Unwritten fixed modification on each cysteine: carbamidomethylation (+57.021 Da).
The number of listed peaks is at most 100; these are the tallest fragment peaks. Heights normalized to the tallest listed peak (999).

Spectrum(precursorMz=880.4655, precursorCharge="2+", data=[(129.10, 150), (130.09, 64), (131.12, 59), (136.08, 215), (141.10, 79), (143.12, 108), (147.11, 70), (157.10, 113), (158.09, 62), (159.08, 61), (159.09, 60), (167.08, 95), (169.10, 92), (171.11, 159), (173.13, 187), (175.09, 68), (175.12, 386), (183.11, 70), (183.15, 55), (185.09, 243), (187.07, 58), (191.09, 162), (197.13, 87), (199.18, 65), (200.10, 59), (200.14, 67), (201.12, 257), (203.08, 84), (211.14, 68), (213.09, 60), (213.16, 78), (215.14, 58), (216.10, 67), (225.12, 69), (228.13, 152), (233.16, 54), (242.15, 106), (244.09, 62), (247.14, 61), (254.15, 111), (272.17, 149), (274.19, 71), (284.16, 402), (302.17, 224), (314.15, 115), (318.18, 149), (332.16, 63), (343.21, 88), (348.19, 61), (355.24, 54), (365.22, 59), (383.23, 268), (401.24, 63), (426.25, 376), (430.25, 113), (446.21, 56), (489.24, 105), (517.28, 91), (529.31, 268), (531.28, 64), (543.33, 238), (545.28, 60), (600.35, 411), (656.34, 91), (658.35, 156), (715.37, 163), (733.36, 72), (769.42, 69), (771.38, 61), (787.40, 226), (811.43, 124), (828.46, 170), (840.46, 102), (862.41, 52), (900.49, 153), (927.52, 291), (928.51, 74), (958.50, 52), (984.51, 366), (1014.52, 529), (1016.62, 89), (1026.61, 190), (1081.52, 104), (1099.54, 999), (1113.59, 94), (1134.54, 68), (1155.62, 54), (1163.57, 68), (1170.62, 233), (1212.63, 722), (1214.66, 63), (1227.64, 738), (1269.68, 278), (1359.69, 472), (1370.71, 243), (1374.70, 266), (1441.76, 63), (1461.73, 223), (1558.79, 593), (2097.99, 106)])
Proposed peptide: SLTVFLN[Deamidated]GSAITEPGPR, probability 0.99
Mods: deamidation on N7
Calculated mass: 1758.9152 Da
Intensity explained: 34%
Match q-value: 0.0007
Protein: Glycogen debranching enzyme (glgX2, A0ABY3YVZ3)
Protein's organism: Streptomyces rimosus
Observed mass: 1758.916 Da
Identified fragments:
* 158.09 = y_1-NH3+
* 173.13 = a_2+
* 175.12 = y_1+
* 183.11 = b_2-H2O+
* 201.12 = b_2+
* 216.10 = internal GSA
* 272.17 = y_2+
* 284.16 = b_3-H2O+
* 302.17 = b_3+
* 348.19 = internal TVF
* 383.23 = b_4-H2O+
* 401.24 = b_4+
* 426.25 = y_4+
* 656.34 = y_6+
* 769.42 = y_7+
* 840.46 = y_8+
* 984.51 = y_10+
* 1081.52 = y_11-H2O+
* 1099.54 = y_11+
* 1212.63 = y_12+
* 1359.69 = y_13+

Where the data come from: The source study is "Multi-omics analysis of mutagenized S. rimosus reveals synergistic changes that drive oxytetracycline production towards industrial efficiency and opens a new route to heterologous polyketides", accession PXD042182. organism=Streptomyces rimosus subsp. rimosus. The sample: material: cells. The proteins underwent trypsin digestion. Analysis was carried out on Q Exactive HF. Note that fragments of known charge are reported as if singly charged.